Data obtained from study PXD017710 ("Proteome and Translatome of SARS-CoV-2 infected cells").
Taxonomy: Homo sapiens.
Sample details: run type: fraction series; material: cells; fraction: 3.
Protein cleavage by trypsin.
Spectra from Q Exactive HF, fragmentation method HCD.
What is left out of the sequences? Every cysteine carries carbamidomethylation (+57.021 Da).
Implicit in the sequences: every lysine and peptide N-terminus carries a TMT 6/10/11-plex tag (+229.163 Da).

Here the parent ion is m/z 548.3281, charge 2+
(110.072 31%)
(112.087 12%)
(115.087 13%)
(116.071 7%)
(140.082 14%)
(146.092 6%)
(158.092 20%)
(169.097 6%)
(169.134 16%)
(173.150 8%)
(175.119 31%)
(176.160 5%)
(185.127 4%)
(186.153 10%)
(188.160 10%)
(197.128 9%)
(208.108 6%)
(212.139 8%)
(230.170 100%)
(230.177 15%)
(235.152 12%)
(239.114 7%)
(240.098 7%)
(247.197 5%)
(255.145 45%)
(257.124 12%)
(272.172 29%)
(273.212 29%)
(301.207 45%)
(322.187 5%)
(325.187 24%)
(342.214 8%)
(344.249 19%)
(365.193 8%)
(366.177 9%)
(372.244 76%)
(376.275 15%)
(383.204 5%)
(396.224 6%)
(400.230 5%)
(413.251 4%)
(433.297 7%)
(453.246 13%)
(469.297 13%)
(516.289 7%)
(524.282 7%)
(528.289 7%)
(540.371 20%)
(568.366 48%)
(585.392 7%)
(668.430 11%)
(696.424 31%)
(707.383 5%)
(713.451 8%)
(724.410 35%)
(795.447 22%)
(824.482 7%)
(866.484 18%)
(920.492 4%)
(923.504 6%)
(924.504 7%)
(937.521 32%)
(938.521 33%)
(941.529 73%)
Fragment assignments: 112.087 is imm(R-NH3) | 158.092 is y1-NH3 | 169.097 is int. AP | 169.134 is int. PV-CO | 175.119 is y1 | 197.128 is int. PV | 230.170 is tag ion | 255.145 is y2-NH3 | 257.124 is int. QQ | 272.172 is y2 | 273.212 is a1 | 301.207 is b1 | 325.187 is int. PVQ | 344.249 is a2 | 372.244 is b2 | 383.204 is y3-NH3 | 396.224 is int. APVQ | 400.230 is y3 | 453.246 is int. PVQQ | 469.297 is b3 | 528.289 is y4 | 540.371 is a4 | 568.366 is b4 | 668.430 is a5 | 696.424 is b5 | 707.383 is y6-NH3 | 724.410 is y6 | 795.447 is y7 | 824.482 is b6
Possible identities: {"AAPVQQPR": 0.99}
PTMs: only the fixed ones | Molecular formula: C45[13C]4H83N14[15N]O13 | Precursor error: +1.6 ppm | Protein match: Cyclin-A2 (CCNA2, P20248) | Organism: Homo sapiens